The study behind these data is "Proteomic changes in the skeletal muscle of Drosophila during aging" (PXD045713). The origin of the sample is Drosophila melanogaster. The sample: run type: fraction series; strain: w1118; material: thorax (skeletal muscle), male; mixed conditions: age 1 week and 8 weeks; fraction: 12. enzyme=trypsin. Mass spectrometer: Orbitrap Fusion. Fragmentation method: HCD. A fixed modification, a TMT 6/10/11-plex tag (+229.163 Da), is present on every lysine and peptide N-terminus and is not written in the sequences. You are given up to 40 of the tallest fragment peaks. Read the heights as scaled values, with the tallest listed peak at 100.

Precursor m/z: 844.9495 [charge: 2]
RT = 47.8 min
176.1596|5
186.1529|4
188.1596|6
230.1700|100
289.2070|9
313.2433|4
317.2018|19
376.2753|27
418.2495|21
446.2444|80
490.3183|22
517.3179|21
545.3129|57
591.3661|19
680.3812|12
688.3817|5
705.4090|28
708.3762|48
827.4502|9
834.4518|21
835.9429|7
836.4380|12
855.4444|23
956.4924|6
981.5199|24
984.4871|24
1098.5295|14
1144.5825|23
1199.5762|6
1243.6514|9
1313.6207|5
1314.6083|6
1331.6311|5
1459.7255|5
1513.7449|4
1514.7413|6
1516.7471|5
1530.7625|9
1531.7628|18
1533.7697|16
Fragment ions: 376.2753 y1 +K, 490.3183 y2 +N, 591.3661 y3 +T, 705.4090 y4 +N, 834.4518 y5 +E, 981.5199 y6 +F, 1144.5825 y7 +Y, 1243.6514 y8 +V, 317.2018 b1 +S, 446.2444 b2 +E, 545.3129 b3 +V, 708.3762 b4 +Y, 855.4444 b5 +F, 984.4871 b6 +E, 1098.5295 b7 +N, 1199.5762 b8 +T, 1313.6207 b9 +N, 688.3817 y4-NH3, 289.2070 a1, 418.2495 a2, 517.3179 a3, 680.3812 a4, 827.4502 a5, 956.4924 a6, 835.9429 precursor-H2O^2+, 836.4380 precursor-NH3^2+, 230.1700 intact tag
Peptide call: SEVYFENTNK
P(correct): 0.99
Alternatives: -
Chemical formula: C70[13C]8H119N15[15N]2O24
Theoretical neutral mass: 1687.8823 Da
Matched intensity: 87%
Bond coverage: 9 of 9
Protein: Intermembrane lipid transfer protein Vps13 (Vps13, A1Z713)
Position in protein: 2195-2204
Observed mass: 1687.884 Da
Order not shown by the fragments: none